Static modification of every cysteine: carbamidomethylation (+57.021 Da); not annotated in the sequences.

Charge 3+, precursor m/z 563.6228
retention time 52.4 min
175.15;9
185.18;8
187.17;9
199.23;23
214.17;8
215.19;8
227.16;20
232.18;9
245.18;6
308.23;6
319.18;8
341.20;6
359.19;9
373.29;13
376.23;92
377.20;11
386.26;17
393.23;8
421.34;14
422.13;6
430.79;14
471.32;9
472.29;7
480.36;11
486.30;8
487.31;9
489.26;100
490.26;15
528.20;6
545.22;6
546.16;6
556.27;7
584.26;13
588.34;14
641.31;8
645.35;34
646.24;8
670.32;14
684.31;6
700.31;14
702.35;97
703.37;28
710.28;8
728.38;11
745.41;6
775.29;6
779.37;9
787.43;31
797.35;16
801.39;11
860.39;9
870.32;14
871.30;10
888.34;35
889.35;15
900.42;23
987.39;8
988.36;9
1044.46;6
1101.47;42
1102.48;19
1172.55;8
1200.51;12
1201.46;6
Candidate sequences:
1. IGLHYGSCVGGVIGSGR | almost certain
PTMs: only the fixed ones; Elemental formula: C72H117N23O22S; Error: +0.1 ppm; Share of listed intensity explained: 65%; Protein: guanylate cyclase (PBANKA_0910300, A0A509ALT1); Protein positions: 3703-3719
Peak identities: y1 (175.15), y2 (232.18), y3 (319.18), y4 (376.23), y5 (489.26), y5^2+ (245.18), y6 (588.34), y7 (645.35), y8 (702.35), y9 (801.39), b4 (421.34), b5 (584.26), b6 (641.31), b7 (728.38), b8 (888.34), b9 (987.39), b10 (1044.46), b11 (1101.47), b12 (1200.51), y2-H2O (214.17), y4-NH3 (359.19), y5-H2O (471.32), y8-H2O (684.31), y16-H2O^2+ (779.37), b7-H2O (710.28), a5 (556.27), a7 (700.31), y4 isotope (377.20), y5 isotope (490.26), y7 isotope (646.24), b8 isotope (889.35), b11 isotope (1102.48), b12 isotope (1201.46)

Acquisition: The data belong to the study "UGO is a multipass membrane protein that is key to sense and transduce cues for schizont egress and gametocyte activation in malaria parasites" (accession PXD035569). The specimen is from Plasmodium berghei ANKA. Peptides were generated by digestion with trypsin. Data acquired on Orbitrap Fusion Lumos. MS2 resolution: low (0.5 m/z tolerance).